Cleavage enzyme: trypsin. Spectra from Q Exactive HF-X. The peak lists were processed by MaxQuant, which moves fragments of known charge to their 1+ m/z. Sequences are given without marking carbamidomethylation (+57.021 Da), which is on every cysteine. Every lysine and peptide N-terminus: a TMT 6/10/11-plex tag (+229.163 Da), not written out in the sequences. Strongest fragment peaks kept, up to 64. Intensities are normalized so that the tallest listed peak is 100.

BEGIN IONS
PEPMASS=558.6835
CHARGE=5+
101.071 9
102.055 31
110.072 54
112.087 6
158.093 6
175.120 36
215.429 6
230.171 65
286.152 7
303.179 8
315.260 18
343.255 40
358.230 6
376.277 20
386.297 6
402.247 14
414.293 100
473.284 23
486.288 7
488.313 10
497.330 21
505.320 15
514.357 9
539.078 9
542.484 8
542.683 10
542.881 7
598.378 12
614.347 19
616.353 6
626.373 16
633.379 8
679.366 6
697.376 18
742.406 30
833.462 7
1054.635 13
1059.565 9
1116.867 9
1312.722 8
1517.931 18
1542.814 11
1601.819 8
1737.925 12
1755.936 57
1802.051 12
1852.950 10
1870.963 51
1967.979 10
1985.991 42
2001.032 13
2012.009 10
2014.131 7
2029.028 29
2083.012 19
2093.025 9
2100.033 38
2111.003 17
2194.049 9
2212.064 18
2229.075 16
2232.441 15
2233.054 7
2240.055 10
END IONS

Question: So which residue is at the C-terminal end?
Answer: Arginine, R.

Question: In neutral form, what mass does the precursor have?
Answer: 2788.381 Da, calculated as (m/z − 1.00728) × 5.

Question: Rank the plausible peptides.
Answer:
1) IAM[+15.9949]ENDDGRTEEEKHSAVQR, confident, 99%

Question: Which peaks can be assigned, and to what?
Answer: 175.120 (y1); 303.179 (y2); 402.247 (y3); 473.284 (y4); 697.376 (y6); 1054.635 (y7); 1312.722 (y9); 1542.814 (y11); 1755.936 (y13); 1870.963 (y14); 1985.991 (y15); 2100.033 (y16); 2229.075 (y17); 343.255 (b1); 414.293 (b2); 2093.025 (b14); 158.093 (y1-NH3); 286.152 (y2-NH3); 679.366 (y6-H2O); 1737.925 (y13-H2O); 1852.950 (y14-H2O); 1967.979 (y15-H2O); 2083.012 (y16-NH3); 497.330 (b3-CH4SO); 626.373 (b4-CH4SO); 2029.028 (b14-CH4SO); 2212.064 (b15-H2O); 315.260 (a1); 386.297 (a2); 616.353 (EEK internal); 101.071 (imm. Q); 102.055 (imm. E); 110.072 (imm. H); 112.087 (imm. R-NH3); 230.171 (whole tag)